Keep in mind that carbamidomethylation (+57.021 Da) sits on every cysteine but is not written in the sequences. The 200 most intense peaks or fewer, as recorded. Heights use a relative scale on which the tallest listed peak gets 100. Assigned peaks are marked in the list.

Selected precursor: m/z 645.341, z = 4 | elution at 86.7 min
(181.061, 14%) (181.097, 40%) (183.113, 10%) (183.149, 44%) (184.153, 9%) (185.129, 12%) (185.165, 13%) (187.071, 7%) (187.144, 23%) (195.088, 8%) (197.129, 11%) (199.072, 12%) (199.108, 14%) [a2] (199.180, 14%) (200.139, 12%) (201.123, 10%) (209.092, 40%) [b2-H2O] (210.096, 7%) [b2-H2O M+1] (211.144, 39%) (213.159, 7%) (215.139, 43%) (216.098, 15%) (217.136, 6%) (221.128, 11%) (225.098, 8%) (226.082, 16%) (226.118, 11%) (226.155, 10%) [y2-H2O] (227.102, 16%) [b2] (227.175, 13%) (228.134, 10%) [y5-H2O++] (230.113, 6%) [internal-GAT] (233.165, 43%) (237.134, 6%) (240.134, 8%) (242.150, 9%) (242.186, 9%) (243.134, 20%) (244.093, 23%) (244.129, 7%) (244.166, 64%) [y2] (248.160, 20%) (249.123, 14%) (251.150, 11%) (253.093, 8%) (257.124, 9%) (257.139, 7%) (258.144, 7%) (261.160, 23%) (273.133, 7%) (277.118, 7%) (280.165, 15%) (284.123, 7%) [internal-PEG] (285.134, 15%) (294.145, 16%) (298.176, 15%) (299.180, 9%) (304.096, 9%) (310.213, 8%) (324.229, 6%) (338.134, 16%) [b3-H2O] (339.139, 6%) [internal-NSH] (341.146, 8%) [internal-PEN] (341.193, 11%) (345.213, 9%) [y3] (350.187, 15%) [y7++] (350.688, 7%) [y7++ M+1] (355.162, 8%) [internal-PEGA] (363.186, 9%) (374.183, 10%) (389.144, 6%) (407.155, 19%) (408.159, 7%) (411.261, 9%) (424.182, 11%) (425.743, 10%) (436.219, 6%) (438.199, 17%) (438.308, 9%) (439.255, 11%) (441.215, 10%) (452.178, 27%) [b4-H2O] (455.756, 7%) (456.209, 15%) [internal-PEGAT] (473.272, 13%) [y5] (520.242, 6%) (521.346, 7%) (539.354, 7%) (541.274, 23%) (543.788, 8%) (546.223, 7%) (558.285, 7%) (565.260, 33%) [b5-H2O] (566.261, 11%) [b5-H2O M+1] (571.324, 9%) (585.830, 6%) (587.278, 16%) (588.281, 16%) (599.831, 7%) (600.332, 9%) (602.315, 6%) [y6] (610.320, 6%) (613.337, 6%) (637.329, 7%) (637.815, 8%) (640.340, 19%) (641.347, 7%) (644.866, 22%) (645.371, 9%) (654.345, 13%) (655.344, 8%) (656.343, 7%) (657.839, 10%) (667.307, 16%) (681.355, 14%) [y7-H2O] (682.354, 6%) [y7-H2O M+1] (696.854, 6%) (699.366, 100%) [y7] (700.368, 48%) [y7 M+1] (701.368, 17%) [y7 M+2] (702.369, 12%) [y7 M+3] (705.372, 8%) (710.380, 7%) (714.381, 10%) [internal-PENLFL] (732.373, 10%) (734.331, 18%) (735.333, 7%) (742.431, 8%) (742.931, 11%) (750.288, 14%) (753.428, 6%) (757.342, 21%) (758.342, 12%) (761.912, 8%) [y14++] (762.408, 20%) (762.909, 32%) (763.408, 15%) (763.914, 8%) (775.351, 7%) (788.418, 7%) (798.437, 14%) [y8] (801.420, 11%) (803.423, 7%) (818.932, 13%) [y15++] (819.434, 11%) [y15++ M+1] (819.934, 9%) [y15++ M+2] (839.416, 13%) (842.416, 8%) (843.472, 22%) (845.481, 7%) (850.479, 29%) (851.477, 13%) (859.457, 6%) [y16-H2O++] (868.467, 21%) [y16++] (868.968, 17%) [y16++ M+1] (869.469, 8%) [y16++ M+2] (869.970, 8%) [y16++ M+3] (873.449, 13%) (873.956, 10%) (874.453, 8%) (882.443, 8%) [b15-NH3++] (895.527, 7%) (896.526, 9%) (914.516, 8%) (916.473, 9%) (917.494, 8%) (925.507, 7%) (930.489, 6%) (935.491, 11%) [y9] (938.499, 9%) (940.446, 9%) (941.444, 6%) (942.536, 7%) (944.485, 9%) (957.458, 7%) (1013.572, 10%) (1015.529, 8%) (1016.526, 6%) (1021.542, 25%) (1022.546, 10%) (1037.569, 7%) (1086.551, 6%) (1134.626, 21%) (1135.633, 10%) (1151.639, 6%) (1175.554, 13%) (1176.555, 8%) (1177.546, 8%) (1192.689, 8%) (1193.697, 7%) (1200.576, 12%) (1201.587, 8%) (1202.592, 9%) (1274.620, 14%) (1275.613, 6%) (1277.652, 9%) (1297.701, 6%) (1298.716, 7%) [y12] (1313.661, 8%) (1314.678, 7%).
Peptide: EPENLFLVNSHLHLHVPEGATPK
Reliability: 90%
Modified residues: none
Share of listed intensity explained: 27%
Bond coverage: 12 of 22
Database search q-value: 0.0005
Protein match: Lon protease homolog, mitochondrial (LONP1, A0A8P4G4S7)
Species: Dicentrarchus labrax

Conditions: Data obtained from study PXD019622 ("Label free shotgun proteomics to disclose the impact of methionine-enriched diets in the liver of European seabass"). The sample comes from Dicentrarchus labrax. Recorded for this sample: material: liver; time: 85 days of feeding. Protease used: trypsin. Instrument used: Q Exactive.